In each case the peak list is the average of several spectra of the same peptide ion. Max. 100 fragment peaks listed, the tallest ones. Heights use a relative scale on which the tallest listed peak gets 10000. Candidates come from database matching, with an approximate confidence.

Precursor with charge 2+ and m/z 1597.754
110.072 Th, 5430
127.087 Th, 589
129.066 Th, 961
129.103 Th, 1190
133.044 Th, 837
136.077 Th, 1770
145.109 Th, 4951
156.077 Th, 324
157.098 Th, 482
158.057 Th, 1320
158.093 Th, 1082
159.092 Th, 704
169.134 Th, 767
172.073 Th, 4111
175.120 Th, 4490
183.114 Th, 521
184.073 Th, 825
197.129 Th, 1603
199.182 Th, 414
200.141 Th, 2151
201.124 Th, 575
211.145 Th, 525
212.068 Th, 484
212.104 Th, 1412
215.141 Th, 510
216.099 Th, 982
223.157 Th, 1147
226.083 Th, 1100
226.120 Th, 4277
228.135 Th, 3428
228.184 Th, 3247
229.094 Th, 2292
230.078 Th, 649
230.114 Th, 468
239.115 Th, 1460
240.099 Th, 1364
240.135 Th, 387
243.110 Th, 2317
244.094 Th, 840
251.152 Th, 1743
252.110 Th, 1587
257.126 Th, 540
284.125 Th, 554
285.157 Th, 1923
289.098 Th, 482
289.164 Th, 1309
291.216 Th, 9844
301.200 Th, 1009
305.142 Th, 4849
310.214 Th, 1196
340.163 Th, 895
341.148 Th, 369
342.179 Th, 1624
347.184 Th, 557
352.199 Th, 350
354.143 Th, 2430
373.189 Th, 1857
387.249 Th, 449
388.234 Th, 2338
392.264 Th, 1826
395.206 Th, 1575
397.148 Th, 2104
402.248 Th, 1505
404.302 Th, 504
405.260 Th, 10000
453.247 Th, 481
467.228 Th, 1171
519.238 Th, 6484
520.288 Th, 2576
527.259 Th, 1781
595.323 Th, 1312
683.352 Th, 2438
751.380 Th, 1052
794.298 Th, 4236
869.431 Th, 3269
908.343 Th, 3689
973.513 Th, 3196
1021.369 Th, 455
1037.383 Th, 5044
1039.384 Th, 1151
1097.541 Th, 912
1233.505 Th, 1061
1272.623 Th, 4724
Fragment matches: 291.216 is y1 +K[+144.1021]; 405.260 is y2 +N; 520.288 is y3 +D; 683.352 is y4 +Y; 869.431 is y5 +W; 1097.541 is y7 +ID; 305.142 is b1 +[+144.1021]-C[+57.0215]; 519.238 is b3 +VD; 794.298 is b5 +C[+57.0215]D; 908.343 is b6 +N; 1037.383 is b7 +E; 1233.505 is b9 +PV; 387.249 is y2-H2O; 388.234 is y2-NH3; 169.134 is internal PV-CO; 183.114 is internal TV-H2O; 197.129 is internal PV; 201.124 is internal TV; 216.099 is internal NE-CO; 223.157 is internal LH-CO; 226.083 is internal NE-H2O; 230.078 is internal DN; 239.115 is internal HT; 244.094 is internal NE; 251.152 is internal LH; 310.214 is internal PVL; 341.148 is internal NEP; 352.199 is internal LHT; 110.072 is immonium H; 133.044 is immonium C(cam); 136.077 is immonium Y; 159.092 is immonium W; 145.109 is whole tag
Putative IDs:
1) [+144.1021]-C[+57.0215]VDC[+57.0215]DNEPVLLHTEATVIDWYDNK[+144.1021] [confident, 99%]
Mods: an iTRAQ 4-plex tag on the N-terminus, carbamidomethylation on C1, carbamidomethylation on C4 and an iTRAQ 4-plex tag on K24; Explained intensity: 52%; Cleavages seen: 12 of 23

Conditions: This sample is of Plasmodium falciparum origin. How were the ions fragmented? By HCD.